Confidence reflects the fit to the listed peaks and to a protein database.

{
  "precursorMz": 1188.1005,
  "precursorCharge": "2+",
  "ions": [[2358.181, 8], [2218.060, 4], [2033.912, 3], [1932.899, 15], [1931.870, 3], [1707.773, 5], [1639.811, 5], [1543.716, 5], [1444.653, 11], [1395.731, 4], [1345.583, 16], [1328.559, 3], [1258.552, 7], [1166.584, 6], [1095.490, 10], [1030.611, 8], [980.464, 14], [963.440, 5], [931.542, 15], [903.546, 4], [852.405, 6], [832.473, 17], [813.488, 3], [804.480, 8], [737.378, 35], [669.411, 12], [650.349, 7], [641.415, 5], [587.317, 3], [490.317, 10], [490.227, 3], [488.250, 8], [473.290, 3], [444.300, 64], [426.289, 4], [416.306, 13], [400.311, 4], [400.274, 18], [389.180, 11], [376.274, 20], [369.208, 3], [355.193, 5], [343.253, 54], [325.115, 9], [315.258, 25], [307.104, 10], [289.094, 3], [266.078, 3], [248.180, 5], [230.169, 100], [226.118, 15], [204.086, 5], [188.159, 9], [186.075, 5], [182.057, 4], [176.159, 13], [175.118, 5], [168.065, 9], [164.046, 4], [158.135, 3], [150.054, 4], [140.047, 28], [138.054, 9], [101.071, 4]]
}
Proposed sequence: [+229.1629]-LTPQYVVSYDQDSC[+57.0215]NK[+229.1629] [99%]
PTMs: a TMT 6/10/11-plex tag on the N-terminus, carbamidomethylation on C14 and a TMT 6/10/11-plex tag on K16
Error: -0.7 ppm
Backbone bonds with an ion: 14 of 15
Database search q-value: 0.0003
Order not fixed by the main ion series: P3-Q4
Fragment ions: 376.274 [y1]; 490.317 [y2]; 650.349 [y3]; 737.378 [y4]; 852.405 [y5]; 980.464 [y6]; 1095.490 [y7]; 1258.552 [y8]; 1345.583 [y9]; 1444.653 [y10]; 1543.716 [y11]; 343.253 [b1]; 444.300 [b2]; 669.411 [b4]; 832.473 [b5]; 931.542 [b6]; 1030.611 [b7]; 1395.731 [b10]; 473.290 [y2-NH3]; 963.440 [y6-NH3]; 1328.559 [y9-NH3]; 426.289 [b2-H2O]; 315.258 [a1]; 416.306 [a2]; 641.415 [a4]; 804.480 [a5]; 903.546 [a6]; 226.118 [internal-PQ]; 389.180 [internal-PQY]; 488.250 [internal-PQYV]; 490.227 [internal-TPQY]; 587.317 [internal-PQYVV]; 101.071 [imm Q]; 230.169 [intact tag]

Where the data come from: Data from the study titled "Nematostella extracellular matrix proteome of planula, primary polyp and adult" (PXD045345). The analysed material came from Nematostella vectensis. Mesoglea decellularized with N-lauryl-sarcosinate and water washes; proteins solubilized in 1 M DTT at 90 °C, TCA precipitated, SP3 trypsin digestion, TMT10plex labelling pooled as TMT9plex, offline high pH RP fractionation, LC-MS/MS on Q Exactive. Recorded for this sample: material: decellularized mesoglea (extracellular matrix). Proteolytic enzyme: trypsin. Analysis was carried out on Q Exactive.